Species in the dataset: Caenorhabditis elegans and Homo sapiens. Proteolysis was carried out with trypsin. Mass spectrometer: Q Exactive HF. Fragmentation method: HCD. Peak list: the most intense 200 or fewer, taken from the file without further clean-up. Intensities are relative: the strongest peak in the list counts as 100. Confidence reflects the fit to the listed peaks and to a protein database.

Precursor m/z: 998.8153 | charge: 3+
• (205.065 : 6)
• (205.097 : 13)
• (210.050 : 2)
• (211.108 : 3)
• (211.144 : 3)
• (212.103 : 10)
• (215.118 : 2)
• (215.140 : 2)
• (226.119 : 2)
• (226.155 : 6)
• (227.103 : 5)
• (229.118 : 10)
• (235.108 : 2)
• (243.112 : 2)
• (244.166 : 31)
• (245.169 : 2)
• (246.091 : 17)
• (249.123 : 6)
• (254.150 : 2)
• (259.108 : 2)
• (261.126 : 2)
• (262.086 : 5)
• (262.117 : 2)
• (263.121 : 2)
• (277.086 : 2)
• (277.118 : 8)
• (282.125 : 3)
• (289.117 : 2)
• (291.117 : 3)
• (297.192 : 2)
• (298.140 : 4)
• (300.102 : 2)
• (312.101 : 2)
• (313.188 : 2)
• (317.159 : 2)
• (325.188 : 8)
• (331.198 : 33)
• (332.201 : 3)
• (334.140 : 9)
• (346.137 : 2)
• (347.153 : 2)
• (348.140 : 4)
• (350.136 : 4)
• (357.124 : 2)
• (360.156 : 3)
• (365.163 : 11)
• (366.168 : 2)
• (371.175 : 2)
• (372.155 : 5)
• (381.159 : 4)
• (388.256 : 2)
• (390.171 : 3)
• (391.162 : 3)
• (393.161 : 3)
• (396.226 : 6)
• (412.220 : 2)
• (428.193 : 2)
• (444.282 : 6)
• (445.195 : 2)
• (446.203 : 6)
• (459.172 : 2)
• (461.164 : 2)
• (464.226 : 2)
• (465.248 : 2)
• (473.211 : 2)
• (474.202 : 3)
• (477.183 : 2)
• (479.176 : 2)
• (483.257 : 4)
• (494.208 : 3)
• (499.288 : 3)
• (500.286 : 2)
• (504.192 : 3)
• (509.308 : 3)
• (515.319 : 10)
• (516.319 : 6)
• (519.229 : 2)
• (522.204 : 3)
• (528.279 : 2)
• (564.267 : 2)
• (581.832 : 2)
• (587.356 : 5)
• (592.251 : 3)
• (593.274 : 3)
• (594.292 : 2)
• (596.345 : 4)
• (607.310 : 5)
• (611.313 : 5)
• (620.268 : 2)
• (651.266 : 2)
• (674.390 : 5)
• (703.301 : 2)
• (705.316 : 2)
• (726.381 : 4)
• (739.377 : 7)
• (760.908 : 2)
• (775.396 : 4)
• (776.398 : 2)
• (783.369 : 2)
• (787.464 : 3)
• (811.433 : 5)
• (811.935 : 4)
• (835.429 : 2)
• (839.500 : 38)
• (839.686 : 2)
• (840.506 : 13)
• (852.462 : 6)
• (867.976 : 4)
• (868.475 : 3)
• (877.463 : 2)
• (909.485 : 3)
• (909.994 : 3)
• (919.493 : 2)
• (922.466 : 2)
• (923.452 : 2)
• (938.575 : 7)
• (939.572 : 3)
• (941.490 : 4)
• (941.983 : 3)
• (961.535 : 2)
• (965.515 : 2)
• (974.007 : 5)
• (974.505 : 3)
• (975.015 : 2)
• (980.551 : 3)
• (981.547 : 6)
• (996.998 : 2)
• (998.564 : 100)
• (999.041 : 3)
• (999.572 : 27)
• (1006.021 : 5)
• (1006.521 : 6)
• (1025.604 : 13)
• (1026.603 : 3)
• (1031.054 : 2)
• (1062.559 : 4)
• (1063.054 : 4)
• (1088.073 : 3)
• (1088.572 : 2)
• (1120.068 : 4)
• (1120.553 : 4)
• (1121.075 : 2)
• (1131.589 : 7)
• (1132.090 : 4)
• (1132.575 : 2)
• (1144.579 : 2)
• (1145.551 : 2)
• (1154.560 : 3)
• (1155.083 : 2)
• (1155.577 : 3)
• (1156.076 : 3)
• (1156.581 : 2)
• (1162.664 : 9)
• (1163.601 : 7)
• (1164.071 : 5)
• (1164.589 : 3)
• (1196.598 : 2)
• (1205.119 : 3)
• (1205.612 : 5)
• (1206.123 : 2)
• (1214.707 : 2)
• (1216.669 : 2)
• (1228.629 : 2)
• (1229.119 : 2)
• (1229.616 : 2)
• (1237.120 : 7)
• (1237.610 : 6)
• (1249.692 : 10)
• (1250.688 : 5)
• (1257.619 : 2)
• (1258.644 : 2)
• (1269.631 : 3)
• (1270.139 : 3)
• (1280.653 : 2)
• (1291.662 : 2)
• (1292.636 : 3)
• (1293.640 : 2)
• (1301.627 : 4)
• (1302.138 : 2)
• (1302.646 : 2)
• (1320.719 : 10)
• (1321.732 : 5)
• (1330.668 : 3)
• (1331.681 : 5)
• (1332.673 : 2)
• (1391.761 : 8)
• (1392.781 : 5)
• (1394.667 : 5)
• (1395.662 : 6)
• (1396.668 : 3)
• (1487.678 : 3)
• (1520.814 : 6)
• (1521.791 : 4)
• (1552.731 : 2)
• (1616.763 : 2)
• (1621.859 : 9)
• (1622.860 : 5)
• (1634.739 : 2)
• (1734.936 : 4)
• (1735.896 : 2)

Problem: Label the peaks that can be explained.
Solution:
244.166: y2 +PK
331.198: y3 +S
444.282: y4 +I
515.319: y5 +A
839.500: y8 +PNI
938.575: y9 +V
1025.604: y10 +S
1162.664: y11 +H
581.832: y11²⁺
1249.692: y12 +S
1320.719: y13 +A
1391.761: y14 +A
1520.814: y15 +E
760.908: y15²⁺
1621.859: y16 +T
811.433: y16²⁺
1734.936: y17 +L
867.976: y17²⁺
941.490: y18²⁺ +M(ox)
1006.021: y19²⁺ +E
1062.559: y20²⁺ +I
1120.068: y21²⁺ +D
1163.601: y22²⁺ +S
1237.120: y23²⁺ +F
1301.627: y24²⁺ +E
246.091: b3 +GMG
393.161: b4 +F
522.204: b5 +E
226.155: y2-H2O
313.188: y3-H2O
996.998: y19-H2O²⁺
1088.073: y21-CH4SO²⁺
1131.589: y22-CH4SO²⁺
1155.083: y22-NH3²⁺
1205.119: y23-CH4SO²⁺
1292.636: y24-H2O²⁺
1394.667: y26-H2O²⁺
504.192: b5-H2O
651.266: b6-H2O
365.163: a4
494.208: a5
205.097: int. GF
212.103: int. PN
215.140: int. LT
229.118: int. DI
235.108: int. FS
249.123: int. FE-CO
259.108: int. FE-H2O
261.126: int. M(ox)L
277.086: int. EM(ox)
277.118: int. FE
325.188: int. PNI
334.140: int. GFE
350.136: int. FSD
390.171: int. IEM(ox)
396.226: int. PNIA
445.195: int. SDIE
479.176: int. EFSD
509.308: int. PNIAI
596.345: int. PNIAIS
245.169: y2 iso1
332.201: y3 iso1
366.168: a4 iso1
516.319: y5 iso1
811.935: y16²⁺ iso1
840.506: y8 iso1
868.475: y17²⁺ iso1
939.572: y9 iso1
941.983: y18²⁺ iso1
1006.521: y19²⁺ iso1
1026.603: y10 iso1
1063.054: y20²⁺ iso1
1088.572: y21-CH4SO²⁺ iso1
1132.090: y22-CH4SO²⁺ iso1
1155.577: y22-NH3²⁺ iso1
1156.076: y22-NH3²⁺ iso2
1156.581: y22-NH3²⁺ iso3
1205.612: y23-CH4SO²⁺ iso1
1206.123: y23-CH4SO²⁺ iso2
1250.688: y12 iso1
1302.138: y24²⁺ iso1
1302.646: y24²⁺ iso2
1321.732: y13 iso1
1622.860: y16 iso1

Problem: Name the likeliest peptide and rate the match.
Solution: GMGFEFSDIEM(ox)LTEAASHSVPNIAISPK, probability 99%

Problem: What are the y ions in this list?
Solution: y2, y3, y4, y5, y8, y9, y10, y11, y12, y13, y14, y15, y16, y17, y18, y19, y20, y21, y22, y23 and y24.

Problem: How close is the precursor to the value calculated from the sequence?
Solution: The computed m/z is 998.8123; the error is therefore +3.0 ppm.

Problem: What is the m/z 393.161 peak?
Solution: The signal at m/z 393.161 corresponds to b4, namely the first 4 residues (GMGF), charge 1+.